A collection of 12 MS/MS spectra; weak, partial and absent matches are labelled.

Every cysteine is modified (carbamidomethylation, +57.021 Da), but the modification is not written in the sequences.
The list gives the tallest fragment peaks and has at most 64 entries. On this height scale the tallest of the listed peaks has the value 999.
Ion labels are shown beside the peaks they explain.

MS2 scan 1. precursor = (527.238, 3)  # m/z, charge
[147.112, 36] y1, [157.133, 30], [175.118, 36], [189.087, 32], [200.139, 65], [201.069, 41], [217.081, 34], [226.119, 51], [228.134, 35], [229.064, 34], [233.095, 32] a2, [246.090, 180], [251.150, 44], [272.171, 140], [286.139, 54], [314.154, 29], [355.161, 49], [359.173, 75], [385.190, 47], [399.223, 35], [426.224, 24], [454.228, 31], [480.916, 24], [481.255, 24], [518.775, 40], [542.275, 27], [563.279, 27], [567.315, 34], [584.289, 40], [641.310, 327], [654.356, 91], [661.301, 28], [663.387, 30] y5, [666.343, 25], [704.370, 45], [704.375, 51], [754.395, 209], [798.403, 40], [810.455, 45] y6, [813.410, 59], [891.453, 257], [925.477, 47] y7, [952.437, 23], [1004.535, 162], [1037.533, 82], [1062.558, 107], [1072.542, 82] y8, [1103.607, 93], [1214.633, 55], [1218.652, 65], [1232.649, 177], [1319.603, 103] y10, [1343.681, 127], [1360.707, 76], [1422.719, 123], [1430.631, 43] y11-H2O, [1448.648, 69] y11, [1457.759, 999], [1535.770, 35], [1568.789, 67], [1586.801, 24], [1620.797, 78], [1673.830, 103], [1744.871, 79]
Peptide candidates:
* MESCFDFTLCK[Methyl]K (35%)
* anything else (65%)

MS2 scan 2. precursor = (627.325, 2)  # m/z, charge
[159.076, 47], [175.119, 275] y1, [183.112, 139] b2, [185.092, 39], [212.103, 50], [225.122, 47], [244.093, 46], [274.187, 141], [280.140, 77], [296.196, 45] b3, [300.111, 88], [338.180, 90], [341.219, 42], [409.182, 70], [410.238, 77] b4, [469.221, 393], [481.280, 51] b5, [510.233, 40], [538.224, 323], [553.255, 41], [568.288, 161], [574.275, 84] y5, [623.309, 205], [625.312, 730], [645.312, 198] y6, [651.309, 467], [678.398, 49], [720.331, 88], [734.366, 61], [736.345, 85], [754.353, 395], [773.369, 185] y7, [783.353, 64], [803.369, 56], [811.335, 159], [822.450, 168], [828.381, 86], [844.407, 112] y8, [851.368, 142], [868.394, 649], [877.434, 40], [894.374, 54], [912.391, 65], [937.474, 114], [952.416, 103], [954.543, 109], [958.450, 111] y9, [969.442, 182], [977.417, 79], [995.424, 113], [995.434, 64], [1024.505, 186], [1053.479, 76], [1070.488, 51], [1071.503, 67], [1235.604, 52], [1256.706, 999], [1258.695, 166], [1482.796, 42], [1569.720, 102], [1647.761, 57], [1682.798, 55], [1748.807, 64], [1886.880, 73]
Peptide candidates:
* [Delta:H(2)C(2)]-VGLNAQAACAPR (35%)
* anything else (65%)

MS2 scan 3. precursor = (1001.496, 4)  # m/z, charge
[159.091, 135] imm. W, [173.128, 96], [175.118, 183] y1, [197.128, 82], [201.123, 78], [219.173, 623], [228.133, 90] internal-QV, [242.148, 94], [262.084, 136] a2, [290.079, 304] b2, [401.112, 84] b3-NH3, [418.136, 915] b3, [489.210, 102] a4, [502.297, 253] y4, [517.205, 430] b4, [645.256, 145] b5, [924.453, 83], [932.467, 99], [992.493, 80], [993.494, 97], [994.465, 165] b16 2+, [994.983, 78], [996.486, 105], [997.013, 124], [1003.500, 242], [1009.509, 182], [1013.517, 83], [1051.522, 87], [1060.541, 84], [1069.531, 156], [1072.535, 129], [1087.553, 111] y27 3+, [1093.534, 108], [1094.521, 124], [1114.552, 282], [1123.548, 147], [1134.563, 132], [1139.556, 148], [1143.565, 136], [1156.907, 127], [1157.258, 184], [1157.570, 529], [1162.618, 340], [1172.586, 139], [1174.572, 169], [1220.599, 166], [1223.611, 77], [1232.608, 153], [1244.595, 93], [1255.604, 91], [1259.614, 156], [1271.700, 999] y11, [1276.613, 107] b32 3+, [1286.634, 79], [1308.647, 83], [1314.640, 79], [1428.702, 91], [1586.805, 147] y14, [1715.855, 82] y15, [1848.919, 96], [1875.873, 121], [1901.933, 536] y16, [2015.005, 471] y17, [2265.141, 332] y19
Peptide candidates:
* CEQVQPGYFRPFLDHLIWEAEDTRGQVLDVVER with an M+1 precursor (90%)
Matched intensity: 47% | Species: Homo sapiens

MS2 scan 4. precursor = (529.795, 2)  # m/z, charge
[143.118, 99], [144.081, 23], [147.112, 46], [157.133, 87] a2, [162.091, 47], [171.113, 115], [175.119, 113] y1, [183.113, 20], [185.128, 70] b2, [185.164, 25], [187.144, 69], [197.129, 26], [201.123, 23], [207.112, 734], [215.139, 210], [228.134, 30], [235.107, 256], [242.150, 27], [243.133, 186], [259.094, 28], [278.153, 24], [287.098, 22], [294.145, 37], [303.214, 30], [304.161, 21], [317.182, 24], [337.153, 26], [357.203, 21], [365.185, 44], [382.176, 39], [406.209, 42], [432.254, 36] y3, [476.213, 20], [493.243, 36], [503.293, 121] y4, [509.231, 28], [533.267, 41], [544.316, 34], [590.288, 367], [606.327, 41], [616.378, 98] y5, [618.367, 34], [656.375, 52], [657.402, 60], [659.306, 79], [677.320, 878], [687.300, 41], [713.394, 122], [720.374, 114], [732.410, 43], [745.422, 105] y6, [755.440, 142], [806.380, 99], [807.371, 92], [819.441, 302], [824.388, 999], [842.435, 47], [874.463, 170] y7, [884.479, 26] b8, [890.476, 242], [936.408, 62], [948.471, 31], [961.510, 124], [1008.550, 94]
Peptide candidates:
* ALEELATK[Formyl]R (20%)
* ALEELAT[Formyl]KR (20%)
* anything else (60%)
The doubt is over which residue is modified.

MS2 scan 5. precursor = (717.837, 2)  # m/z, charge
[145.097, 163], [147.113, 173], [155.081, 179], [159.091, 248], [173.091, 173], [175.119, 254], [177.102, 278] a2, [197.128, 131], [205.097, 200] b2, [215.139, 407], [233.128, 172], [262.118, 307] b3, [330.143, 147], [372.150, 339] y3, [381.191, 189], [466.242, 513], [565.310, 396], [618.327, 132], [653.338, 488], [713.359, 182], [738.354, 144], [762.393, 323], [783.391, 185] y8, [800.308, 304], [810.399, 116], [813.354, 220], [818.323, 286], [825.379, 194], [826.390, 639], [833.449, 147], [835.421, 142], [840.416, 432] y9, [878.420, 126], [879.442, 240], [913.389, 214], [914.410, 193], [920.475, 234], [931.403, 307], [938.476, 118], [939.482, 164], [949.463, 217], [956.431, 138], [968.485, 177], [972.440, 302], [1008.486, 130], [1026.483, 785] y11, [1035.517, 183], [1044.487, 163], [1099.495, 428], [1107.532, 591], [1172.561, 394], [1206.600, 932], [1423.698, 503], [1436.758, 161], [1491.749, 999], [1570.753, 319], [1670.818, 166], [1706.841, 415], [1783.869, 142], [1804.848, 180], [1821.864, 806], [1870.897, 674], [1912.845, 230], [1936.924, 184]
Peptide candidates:
* GFGFGQ[Deamidated]GAGALVHSE (75%)
* anything else (25%)

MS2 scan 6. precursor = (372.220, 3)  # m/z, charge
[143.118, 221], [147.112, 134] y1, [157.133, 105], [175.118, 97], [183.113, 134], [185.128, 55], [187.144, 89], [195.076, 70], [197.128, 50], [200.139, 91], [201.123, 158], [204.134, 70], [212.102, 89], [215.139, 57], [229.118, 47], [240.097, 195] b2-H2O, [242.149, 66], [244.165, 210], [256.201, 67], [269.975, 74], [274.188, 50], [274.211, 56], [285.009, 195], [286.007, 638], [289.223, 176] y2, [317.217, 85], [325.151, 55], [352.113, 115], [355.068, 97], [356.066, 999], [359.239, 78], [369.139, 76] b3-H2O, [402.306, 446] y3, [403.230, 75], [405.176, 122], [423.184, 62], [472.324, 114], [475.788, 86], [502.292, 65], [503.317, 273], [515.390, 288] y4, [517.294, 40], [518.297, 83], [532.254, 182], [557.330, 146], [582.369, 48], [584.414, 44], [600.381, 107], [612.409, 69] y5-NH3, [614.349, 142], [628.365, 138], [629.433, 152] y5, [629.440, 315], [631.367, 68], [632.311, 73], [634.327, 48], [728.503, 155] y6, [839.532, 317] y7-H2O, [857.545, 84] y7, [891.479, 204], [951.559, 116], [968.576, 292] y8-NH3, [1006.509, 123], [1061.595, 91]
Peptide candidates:
* EQEVNILK[Methyl]K (85%)
* anything else (15%)
Matched intensity: 26% | Species: Homo sapiens

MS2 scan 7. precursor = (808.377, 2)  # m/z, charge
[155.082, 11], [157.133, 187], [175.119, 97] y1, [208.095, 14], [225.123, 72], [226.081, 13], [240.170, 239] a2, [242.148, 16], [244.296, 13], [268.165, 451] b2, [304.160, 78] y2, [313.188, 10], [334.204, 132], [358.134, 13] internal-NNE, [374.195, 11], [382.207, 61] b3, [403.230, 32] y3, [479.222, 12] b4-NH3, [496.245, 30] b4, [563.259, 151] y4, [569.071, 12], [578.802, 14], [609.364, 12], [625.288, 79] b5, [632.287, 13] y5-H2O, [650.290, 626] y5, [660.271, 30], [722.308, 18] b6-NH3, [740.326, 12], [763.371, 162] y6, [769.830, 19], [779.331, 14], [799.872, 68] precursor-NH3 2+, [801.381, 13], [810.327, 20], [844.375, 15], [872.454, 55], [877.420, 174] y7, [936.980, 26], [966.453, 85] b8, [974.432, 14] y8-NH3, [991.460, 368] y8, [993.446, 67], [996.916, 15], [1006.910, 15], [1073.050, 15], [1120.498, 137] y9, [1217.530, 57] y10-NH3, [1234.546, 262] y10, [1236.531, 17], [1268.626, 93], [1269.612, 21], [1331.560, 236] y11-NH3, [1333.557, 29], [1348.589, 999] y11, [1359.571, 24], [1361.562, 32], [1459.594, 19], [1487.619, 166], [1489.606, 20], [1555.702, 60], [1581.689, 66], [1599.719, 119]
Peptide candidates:
* [Delta:H(2)C(2)]-LQNNENNISCVER (80%)
* anything else (20%)

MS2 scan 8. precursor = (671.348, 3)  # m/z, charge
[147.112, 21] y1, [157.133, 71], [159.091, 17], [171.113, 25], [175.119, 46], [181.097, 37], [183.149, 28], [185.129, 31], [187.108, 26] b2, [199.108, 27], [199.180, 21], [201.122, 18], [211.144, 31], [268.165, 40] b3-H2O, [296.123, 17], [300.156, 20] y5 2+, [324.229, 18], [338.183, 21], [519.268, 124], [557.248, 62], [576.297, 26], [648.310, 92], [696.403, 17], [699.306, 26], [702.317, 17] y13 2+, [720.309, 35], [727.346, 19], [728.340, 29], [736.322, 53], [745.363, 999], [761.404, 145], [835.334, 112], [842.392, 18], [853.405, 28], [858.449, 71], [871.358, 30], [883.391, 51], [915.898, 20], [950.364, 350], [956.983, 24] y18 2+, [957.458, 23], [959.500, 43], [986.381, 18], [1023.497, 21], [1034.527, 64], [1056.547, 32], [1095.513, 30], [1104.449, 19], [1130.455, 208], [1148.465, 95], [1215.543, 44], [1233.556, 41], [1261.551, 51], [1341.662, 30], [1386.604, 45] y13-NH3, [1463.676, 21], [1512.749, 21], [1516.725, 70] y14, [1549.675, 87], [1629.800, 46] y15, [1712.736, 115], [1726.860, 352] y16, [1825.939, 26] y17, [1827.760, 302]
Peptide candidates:
* VSVPLIAQGNSYPSETTVK with a sodium ion in place of a proton (+21.982 Da); the site is not settled (40%)
* anything else (60%)

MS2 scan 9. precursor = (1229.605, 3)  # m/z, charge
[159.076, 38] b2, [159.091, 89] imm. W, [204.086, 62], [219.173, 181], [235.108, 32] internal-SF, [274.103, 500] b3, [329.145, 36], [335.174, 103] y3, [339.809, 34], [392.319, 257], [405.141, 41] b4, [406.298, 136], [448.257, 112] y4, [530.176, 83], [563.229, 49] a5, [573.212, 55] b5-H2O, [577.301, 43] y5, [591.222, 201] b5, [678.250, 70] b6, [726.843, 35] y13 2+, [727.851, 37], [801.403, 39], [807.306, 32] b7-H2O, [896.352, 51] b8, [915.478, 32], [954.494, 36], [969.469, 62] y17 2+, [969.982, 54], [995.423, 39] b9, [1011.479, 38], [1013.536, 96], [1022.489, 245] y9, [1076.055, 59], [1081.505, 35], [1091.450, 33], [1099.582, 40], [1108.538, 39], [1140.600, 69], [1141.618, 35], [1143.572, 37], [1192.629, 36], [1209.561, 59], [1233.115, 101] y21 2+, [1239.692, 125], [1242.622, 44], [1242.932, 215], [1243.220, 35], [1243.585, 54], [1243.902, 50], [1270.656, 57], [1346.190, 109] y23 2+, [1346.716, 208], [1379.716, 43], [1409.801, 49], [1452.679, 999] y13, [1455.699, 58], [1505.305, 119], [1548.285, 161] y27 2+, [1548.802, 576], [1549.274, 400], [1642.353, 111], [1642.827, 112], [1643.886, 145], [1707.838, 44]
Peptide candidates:
* SADMWSFAVLLWELVTREVPFADLSNMEIGMK with an M+1 precursor (40%)
* anything else (60%)

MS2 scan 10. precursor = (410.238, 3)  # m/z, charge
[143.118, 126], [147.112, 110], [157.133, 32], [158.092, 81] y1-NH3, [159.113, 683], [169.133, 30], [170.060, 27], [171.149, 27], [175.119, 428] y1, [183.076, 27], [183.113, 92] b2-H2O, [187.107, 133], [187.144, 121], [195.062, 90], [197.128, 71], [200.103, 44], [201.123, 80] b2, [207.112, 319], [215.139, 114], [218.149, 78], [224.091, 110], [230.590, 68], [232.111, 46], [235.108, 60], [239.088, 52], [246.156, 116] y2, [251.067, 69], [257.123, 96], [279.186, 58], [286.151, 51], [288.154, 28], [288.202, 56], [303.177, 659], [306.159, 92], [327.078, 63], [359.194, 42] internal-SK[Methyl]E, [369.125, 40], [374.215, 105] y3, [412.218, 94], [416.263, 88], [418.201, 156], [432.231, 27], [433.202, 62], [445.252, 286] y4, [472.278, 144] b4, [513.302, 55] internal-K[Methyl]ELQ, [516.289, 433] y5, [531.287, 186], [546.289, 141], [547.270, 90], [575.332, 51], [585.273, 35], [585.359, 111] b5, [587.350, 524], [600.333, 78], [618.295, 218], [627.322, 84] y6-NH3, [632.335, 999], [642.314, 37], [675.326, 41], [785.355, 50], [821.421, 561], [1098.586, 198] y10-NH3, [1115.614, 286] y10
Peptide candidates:
* LSK[Methyl]ELQAAQAR (70%)
* LSKE[Methyl]LQAAQAR (15%)
* anything else (15%)
The doubt is over which residue is modified.
Species: Homo sapiens

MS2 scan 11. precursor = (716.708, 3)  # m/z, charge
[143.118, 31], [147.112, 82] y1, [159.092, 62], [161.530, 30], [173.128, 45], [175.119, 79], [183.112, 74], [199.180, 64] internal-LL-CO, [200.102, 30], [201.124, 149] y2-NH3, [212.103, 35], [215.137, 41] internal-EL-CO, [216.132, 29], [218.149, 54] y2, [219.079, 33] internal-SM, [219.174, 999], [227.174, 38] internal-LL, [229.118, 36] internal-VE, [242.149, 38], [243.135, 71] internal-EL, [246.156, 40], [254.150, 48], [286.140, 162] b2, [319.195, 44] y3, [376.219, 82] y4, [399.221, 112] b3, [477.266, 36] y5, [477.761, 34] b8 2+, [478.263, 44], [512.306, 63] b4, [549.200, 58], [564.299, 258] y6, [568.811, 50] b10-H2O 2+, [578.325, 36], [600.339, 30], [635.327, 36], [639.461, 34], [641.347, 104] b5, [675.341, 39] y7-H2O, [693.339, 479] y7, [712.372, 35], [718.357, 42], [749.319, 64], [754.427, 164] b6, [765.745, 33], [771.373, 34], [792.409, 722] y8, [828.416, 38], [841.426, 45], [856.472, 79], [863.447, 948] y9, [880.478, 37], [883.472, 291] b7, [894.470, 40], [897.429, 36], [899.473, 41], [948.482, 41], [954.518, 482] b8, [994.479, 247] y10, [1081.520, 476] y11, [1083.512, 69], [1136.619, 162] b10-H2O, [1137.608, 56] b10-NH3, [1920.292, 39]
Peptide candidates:
* K[Formyl]ELLELEALSMAVESTGTAK (85%)
* [Formyl]-KELLELEALSMAVESTGTAK (5%)
The doubt is over which residue is modified.
Matched intensity: 69% | Species: Homo sapiens

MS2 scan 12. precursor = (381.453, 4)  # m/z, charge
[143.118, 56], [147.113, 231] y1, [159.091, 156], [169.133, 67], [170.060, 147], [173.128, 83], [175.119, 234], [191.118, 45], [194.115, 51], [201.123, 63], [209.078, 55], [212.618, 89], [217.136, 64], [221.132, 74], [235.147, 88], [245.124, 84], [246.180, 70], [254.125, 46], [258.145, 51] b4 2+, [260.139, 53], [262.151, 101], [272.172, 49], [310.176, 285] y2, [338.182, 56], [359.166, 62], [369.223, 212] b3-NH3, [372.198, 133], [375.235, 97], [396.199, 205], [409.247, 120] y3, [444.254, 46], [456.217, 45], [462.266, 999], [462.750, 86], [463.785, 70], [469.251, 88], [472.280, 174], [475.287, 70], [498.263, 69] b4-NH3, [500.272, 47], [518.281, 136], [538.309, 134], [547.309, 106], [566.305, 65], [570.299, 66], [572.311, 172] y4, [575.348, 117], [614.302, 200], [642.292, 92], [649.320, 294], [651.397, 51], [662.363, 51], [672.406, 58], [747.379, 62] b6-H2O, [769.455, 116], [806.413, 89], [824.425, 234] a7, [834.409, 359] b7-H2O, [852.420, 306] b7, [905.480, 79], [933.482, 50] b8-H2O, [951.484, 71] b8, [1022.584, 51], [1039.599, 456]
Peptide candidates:
* SRK[Methyl]ESYSVYVYK (45%)
* SRKESYSIYVYK (20%)
* SRKE[Methyl]SYSVYVYK (10%)
* SR[Methyl]KESYSVYVYK (5%)
* anything else (20%)

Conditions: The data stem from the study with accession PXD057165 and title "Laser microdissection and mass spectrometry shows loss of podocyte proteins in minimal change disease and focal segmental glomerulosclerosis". Derived from Homo sapiens. Digestion was done with trypsin. Acquisition instrument: Q Exactive.